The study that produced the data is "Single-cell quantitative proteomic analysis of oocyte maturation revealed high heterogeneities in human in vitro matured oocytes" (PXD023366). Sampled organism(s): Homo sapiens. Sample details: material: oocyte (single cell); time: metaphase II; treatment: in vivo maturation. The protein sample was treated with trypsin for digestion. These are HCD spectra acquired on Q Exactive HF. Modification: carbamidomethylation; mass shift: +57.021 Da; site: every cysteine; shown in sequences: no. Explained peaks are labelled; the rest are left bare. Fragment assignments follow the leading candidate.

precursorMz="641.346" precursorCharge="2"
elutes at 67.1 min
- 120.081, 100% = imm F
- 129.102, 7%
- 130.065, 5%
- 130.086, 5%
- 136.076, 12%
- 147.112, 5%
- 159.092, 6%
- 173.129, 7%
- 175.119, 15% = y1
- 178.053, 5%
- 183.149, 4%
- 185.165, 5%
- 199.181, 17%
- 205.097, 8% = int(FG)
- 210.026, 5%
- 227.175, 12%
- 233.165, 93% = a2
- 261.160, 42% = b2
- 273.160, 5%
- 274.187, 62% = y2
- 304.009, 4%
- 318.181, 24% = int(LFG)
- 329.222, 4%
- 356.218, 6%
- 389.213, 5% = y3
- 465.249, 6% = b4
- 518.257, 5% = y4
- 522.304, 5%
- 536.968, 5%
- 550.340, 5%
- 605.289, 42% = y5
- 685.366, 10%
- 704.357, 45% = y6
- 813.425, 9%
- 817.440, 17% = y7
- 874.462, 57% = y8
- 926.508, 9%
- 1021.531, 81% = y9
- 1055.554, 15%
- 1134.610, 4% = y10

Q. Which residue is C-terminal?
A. Arginine, i.e. R.

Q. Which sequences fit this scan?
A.
- FLFGLVSEDVR [99%]

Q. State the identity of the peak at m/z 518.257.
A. Ion y4 is the peak at m/z 518.257: the last 4 residues (EDVR), charge 1+.

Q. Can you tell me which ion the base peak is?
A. The peak at m/z 120.081 is the ion imm F, which here means the immonium ion of phenylalanine.